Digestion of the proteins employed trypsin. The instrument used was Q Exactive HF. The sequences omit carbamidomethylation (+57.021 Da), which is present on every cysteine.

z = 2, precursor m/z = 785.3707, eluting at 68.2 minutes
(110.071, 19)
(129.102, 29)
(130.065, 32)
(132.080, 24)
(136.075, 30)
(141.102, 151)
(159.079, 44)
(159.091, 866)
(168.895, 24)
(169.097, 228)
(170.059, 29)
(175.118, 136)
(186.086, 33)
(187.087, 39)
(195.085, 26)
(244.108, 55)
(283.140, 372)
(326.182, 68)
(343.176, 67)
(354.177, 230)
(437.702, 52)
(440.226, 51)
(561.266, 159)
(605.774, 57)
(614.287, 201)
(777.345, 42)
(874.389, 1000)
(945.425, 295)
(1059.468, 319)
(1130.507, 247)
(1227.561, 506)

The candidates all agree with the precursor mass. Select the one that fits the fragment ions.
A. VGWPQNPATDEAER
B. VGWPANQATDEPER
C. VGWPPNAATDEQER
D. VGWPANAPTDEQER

Candidate D. Totals of matched b and y ions: 6 for A, 8 for B, 8 for C and 12 for D.

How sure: confident, 99%
Fragment assignments: a2 129.102; internal-PA-CO 141.102; imm. W 159.091; internal-PA 169.097; y1 175.118; internal-AN 186.086; internal-GW 244.108; internal-PAN 283.140; b3 343.176; internal-PANA 354.177; y7^2 437.702; b4 440.226; y4 561.266; y11-NH3^2 605.774; y11^2 614.287; y6 777.345; y7 874.389; y8 945.425; y9 1059.468; y10 1130.507; y11 1227.561